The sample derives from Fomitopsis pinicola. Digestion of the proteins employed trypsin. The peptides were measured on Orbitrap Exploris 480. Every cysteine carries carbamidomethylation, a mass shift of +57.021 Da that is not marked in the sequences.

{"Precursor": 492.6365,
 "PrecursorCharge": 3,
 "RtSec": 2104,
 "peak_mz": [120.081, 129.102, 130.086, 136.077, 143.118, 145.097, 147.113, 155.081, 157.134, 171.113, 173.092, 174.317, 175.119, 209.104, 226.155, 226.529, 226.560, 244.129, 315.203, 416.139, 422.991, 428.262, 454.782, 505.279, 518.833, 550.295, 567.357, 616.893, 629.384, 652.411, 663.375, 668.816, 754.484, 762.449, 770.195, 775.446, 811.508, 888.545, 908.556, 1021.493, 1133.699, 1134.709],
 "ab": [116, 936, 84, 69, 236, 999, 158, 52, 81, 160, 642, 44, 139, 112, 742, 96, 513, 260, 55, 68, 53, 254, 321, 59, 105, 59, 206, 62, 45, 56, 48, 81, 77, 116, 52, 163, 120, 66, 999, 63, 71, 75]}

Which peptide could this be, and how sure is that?
TAAVPKPGPGQILVK
Probability correct: 99%

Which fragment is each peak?
a2 145.097, y9 908.556, y1-H2O 129.102, internal-PK 226.155, b2 173.092, y9++ 454.782, b3 244.129, internal-AV-CO 143.118, y11++ 567.357, internal-AV 171.113, y1 147.113, y8 811.508, y10++ 518.833, y1-NH3 130.086, y7 754.484, y11 M+1 1134.709, y11 1133.699, y12++ 616.893, internal-PGPGQI 550.295, y13++ 652.411, b2-H2O 155.081

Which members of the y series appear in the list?
y1, y7, y8, y9, y10, y11, y12 and y13.

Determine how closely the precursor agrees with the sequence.
The theoretical m/z is 492.6363, which gives an error of +0.4 ppm.

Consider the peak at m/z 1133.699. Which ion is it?
m/z 1133.699 is assigned as y11, that is, the last 11 residues (PKPGPGQILVK), charge 1+.

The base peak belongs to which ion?
m/z 145.097 is assigned as a2, that is, the first 2 residues (TA), charge 1+, minus CO.